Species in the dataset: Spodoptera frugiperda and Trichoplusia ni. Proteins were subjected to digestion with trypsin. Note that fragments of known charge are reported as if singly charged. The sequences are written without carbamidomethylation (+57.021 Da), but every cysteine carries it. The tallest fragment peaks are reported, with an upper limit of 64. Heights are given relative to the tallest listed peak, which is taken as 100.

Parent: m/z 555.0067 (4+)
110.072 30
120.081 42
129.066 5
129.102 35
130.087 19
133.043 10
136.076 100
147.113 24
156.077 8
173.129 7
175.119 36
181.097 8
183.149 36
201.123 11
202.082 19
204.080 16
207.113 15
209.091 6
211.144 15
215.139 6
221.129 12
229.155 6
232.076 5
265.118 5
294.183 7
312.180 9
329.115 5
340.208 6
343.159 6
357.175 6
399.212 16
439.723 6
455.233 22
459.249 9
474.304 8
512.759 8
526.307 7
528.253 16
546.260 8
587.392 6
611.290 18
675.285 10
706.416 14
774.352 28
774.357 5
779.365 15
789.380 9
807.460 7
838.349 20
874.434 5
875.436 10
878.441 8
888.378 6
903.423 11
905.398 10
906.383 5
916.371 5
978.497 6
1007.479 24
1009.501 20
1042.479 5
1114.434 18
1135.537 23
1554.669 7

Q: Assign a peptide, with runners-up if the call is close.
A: PISNHTEVEQLMYM(+15.99)ESHR, 99%

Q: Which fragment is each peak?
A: {"immonium H": 110.072, "immonium Y": 136.076, "IS-CO internal": 173.129, "y1": 175.119, "a2": 183.149, "IS internal": 201.123, "SN internal": 202.082, "b2": 211.144, "y2": 312.180, "VEQ internal": 357.175, "y3": 399.212, "b8^2": 439.723, "y4": 528.253, "y5-CH4SO": 611.290, "y5": 675.285, "y6-CH4SO": 774.352, "b7": 779.365, "y6": 838.349, "b8": 878.441, "y7-CH4SO": 905.398, "b9": 1007.479, "b10": 1135.537}

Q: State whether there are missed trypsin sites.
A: Missed cleavages: none.